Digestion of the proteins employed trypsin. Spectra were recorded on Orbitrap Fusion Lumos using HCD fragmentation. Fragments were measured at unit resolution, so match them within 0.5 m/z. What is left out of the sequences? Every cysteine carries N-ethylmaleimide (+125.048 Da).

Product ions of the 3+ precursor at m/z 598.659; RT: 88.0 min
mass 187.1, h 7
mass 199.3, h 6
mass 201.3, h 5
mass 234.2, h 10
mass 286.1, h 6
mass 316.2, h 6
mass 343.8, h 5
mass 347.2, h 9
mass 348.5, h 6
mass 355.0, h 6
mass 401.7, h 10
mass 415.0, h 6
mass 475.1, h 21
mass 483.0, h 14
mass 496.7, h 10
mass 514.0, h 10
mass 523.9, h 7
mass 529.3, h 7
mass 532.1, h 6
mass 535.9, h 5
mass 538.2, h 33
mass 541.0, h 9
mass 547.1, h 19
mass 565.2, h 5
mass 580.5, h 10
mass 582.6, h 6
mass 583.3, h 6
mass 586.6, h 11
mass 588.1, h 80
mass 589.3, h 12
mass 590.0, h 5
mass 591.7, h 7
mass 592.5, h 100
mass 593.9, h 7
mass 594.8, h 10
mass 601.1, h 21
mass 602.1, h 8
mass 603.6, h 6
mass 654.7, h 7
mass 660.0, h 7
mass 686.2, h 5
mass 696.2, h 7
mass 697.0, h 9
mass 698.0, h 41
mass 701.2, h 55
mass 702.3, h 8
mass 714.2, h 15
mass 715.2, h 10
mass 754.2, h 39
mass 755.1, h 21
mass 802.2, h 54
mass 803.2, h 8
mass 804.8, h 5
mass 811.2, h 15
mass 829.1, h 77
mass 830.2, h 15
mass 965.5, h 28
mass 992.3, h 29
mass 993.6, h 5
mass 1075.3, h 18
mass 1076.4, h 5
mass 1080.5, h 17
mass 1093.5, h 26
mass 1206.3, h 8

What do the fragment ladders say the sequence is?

The precursor is at m/z 598.659, its charge is 3+, and its neutral mass is 1792.955 Da.

y series, read from the C-terminus, starting from water plus a proton (19.018):
y2 234.2: +215.2 = a mass that would fit K/Q + S, or N + T
y3 347.2: +113.0 = L/I
y4 475.1: +127.9 = K/Q
y5 588.1: +113.0 = L/I
y6 701.2: +113.1 = L/I
y7 802.2: +101.0 = T
y8 965.5: +163.3 = Y
y9 1080.5: +115.0 = D
Delta (MH+ - last y): 713.5 = an unread stretch

b ions, from the N-terminus, starting at a proton (1.007):
b? 514.0: +513.0 = an unread stretch
b? 601.1: +87.1 = S
b? 714.2: +113.1 = L/I
b? 829.1: +114.9 = D
b? 992.3: +163.2 = Y
b? 1093.5: +101.2 = T
b? 1206.3: +112.8 = L/I

What the steps support is [513.0 Da]SLDYTLL(K/Q)L[215.2 Da]; they leave the rest open. L stands for leucine or isoleucine, which have the same mass.

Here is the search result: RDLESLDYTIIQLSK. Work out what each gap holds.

RDLE accounts for the 513.0 gap (calc. 513.255).
SK accounts for the 215.2 gap (calc. 215.127).
Whole peptide: calculated 1792.957 Da, measured 1792.955.

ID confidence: very high
Ions assigned: 234.2 -> y2 | 347.2 -> y3 | 401.7 -> y7++ | 415.0 -> b7++ | 475.1 -> y4 | 483.0 -> y8++ | 496.7 -> b8++ | 514.0 -> b4 | 538.2 -> b9-H2O++ | 541.0 -> y9++ | 547.1 -> b9++ | 588.1 -> y5 | 589.3 -> y5 isotope | 592.5 -> precursor-H2O+++ | 594.8 -> b10-H2O++ | 601.1 -> b5 | 602.1 -> b5 isotope | 603.6 -> b10++ | 660.0 -> b11++ | 686.2 -> a6 | 701.2 -> y6 | 702.3 -> y6 isotope | 714.2 -> b6 | 802.2 -> y7 | 803.2 -> y7 isotope | 829.1 -> b7 | 830.2 -> b7 isotope | 965.5 -> y8 | 992.3 -> b8 | 1075.3 -> b9-H2O | 1076.4 -> b9-H2O isotope | 1080.5 -> y9 | 1093.5 -> b9 | 1206.3 -> b10